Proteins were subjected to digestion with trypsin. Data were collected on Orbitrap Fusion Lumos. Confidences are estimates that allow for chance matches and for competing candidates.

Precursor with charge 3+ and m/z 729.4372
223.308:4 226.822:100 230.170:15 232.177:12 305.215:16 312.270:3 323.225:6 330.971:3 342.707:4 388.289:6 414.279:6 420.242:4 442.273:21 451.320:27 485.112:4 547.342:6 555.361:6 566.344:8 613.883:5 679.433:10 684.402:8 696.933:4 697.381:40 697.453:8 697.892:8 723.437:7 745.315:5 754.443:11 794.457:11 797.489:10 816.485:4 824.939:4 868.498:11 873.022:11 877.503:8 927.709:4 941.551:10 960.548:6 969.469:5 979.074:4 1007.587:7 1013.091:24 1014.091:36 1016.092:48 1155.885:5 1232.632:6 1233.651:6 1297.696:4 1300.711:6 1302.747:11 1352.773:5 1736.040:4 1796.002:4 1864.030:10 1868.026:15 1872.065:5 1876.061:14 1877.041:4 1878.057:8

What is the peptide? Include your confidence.
1. [+304.2071]-HLELYK[+304.2071]DIDK[+304.2071] (almost certain, 99%)

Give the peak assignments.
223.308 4 ?
226.822 100 ?
230.170 15 ?
232.177 12 ?
305.215 16 cleaved tag
312.270 3 ?
323.225 6 ?
330.971 3 ?
342.707 4 b3²⁺
388.289 6 ?
414.279 6 a1
420.242 4 ?
442.273 21 b1
451.320 27 y1
485.112 4 ?
547.342 6 ?
555.361 6 b2
566.344 8 y2
613.883 5 y5²⁺
679.433 10 y3
684.402 8 b3
696.933 4 b6²⁺
697.381 40 ?
697.453 8 ?
697.892 8 ?
723.437 7 precursor-H2O³⁺
745.315 5 ?
754.443 11 b7²⁺
794.457 11 y4
797.489 10 b4
816.485 4 y8²⁺
824.939 4 ?
868.498 11 b9²⁺
873.022 11 y9²⁺
877.503 8 ?
927.709 4 ?
941.551 10 ?
960.548 6 b5
969.469 5 ?
979.074 4 ?
1007.587 7 ?
1013.091 24 ?
1014.091 36 ?
1016.092 48 ?
1155.885 5 ?
1232.632 6 ?
1233.651 6 ?
1297.696 4 ?
1300.711 6 ?
1302.747 11 ?
1352.773 5 ?
1736.040 4 ?
1796.002 4 ?
1864.030 10 ?
1868.026 15 ?
1872.065 5 ?
1876.061 14 ?
1877.041 4 ?
1878.057 8 ?

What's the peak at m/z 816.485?
The ion observed at m/z 816.485 is y8²⁺. It represents the last 8 residues (ELYKDIDK), charge 2+.